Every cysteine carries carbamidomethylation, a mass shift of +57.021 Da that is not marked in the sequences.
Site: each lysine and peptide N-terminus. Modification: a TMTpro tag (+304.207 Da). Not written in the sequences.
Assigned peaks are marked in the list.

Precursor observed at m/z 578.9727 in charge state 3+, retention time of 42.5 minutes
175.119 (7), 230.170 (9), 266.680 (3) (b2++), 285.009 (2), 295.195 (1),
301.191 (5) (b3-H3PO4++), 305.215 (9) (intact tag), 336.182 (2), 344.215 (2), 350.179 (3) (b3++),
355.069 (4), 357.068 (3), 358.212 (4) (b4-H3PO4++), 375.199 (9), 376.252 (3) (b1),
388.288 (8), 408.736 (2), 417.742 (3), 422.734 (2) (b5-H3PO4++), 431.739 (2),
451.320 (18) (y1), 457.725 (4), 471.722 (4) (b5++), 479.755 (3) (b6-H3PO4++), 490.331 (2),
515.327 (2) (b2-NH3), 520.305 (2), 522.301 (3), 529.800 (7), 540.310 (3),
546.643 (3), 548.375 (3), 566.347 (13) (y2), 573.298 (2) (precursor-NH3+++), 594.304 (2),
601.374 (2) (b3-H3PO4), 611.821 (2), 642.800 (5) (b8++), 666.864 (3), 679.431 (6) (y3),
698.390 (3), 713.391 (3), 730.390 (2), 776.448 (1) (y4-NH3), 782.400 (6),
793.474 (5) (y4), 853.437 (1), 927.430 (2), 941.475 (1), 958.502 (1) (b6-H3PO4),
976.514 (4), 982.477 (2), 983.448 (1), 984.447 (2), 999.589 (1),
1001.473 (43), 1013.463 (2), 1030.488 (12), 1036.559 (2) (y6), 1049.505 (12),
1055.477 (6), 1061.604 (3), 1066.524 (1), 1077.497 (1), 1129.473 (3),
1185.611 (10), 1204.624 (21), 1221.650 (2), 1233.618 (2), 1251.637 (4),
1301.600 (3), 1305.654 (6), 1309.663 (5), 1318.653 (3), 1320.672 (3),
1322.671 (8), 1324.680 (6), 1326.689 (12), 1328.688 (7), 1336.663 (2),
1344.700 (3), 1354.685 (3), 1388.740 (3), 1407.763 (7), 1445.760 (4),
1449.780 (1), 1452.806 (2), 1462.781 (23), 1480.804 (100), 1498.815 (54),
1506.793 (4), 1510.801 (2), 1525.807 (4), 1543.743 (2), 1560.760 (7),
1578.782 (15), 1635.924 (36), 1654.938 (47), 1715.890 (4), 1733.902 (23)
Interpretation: ARS(ph)NENLDK 0.90
Modifications: phosphorylation on S3 | Precursor mass error: +0.2 ppm | Share of listed intensity explained: 13% | Protein: UAP56-interacting factor (Fyttd1, Q91Z49) | Position in protein: 21-29 | Species: Mus musculus | Order taken from the database: N4-E5

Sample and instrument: Sampled organism(s): Mus musculus. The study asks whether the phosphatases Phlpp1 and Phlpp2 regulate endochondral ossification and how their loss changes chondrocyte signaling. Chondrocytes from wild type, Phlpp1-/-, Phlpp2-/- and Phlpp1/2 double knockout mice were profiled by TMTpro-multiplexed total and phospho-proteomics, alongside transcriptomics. The sample: material: chondrocytes; extract: phosphopeptide enriched (Fe-NTA); fraction: 04. The digesting enzyme was trypsin. Mass spectrometer used: Orbitrap Fusion Lumos.